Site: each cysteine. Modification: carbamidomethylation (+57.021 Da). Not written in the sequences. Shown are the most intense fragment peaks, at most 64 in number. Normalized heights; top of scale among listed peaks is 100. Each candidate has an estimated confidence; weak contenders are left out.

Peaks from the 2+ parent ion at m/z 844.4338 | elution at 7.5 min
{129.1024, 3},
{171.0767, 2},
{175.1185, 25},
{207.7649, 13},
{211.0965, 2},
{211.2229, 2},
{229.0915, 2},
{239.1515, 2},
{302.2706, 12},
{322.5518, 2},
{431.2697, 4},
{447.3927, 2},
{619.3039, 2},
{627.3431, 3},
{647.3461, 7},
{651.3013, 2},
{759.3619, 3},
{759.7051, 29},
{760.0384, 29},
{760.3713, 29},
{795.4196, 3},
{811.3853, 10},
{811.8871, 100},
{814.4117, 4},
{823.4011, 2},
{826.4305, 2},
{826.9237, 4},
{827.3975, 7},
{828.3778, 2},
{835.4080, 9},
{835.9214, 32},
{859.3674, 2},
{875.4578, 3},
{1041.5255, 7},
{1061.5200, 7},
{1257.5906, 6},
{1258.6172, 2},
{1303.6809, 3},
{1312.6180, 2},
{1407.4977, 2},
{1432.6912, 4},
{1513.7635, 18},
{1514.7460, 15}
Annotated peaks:
* 175.1185 = y1+ +R
* 431.2697 = y3+ +QK
* 647.3461 = y5+ +SE
* 875.4578 = y7+ +VE
* 1061.5200 = y9+ +GE
* 1432.6912 = y12+ +ELE
* 627.3431 = b5+
* 1041.5255 = b9+
* 1257.5906 = b11+ +SE
* 1513.7635 = b13+ +QK
* 759.3619 = y6-NH3+
* 239.1515 = b2-NH3+
* 835.9214 = p-NH3++
Peptide matches:
- VRELEGEVESEQKR - 0.90
PTMs: none
Explained intensity: 29%
Cleavages seen: 6 of 13
Observed mass: 1686.853 Da

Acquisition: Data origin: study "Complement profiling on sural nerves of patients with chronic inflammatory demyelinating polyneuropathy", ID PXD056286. Sample organism: Homo sapiens. Enzyme: trypsin. Instrument: Q Exactive HF; fragmentation: HCD.